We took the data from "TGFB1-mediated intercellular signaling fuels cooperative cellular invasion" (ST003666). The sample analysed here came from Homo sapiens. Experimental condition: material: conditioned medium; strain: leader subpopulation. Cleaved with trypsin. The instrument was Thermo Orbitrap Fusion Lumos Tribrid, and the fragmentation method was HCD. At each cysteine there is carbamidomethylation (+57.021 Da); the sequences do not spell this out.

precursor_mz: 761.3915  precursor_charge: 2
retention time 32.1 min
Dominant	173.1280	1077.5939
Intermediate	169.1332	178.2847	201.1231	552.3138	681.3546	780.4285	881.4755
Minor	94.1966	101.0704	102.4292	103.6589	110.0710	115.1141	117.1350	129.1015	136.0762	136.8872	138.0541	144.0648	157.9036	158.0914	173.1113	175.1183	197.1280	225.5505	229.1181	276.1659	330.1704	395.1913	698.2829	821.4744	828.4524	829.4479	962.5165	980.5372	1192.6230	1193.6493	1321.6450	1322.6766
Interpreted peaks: 175.1183 -> y1, 276.1659 -> y2, 552.3138 -> y4, 681.3546 -> y5, 780.4285 -> y6, 881.4755 -> y7, 980.5372 -> y8, 1077.5939 -> y9, 1192.6230 -> y10, 1321.6450 -> y11, 201.1231 -> b2, 330.1704 -> b3, 158.0914 -> y1-17, 962.5165 -> y8-18, 173.1280 -> a2, 169.1332 -> int. PV-28, 197.1280 -> int. PV, 229.1181 -> int. VE, 136.0762 -> Imm-Y
Interpretation: TVEDPVTVEYITR
P(correct): 0.99
Alternative assignments: n/a
Modified residues: none
Error: -2.5 ppm
Cleavages seen: 10 of 12
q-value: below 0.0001
Peptide ends: one end was not made by the enzyme
Order not fixed by the main ion series: T1-V2, Y10-I11